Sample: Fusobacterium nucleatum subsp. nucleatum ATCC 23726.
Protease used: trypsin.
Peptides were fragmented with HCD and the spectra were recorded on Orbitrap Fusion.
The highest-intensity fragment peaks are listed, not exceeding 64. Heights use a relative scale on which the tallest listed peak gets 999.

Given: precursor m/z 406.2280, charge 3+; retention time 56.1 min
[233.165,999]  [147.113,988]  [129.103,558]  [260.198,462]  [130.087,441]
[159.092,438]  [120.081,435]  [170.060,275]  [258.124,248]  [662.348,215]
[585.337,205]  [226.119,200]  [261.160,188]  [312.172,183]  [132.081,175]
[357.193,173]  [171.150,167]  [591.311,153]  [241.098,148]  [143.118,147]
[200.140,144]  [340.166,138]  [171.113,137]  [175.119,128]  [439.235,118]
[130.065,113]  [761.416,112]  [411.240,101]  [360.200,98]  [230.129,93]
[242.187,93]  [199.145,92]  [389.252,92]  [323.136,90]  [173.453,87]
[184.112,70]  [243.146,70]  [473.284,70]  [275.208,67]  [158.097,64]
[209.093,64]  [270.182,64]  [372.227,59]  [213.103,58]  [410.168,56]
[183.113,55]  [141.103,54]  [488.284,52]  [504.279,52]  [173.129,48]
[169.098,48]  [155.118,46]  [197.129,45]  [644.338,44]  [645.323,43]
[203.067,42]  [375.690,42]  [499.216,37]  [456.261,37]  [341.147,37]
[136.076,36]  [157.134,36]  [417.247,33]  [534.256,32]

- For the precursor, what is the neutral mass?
  Evaluating 3 × (m/z − 1.00728) gives 1215.662 Da.

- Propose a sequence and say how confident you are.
  1) WAVVVASDNKK (99%)

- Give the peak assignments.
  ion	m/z
y1	147.113
y2	275.208
y3	389.252
y4	504.279
y5	591.311
y6	662.348
y7	761.416
b2	258.124
b3	357.193
b4	456.261
y1-H2O	129.103
y1-NH3	130.087
y3-NH3	372.227
y6-H2O	644.338
y6-NH3	645.323
a2	230.129
int. AVV	270.182
immonium W	159.092

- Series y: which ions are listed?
  y1, y2, y3, y4, y5, y6 and y7.

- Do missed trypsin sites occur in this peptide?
  1, namely after K10.

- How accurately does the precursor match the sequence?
  The expected m/z is 406.2277, making the error +0.8 ppm.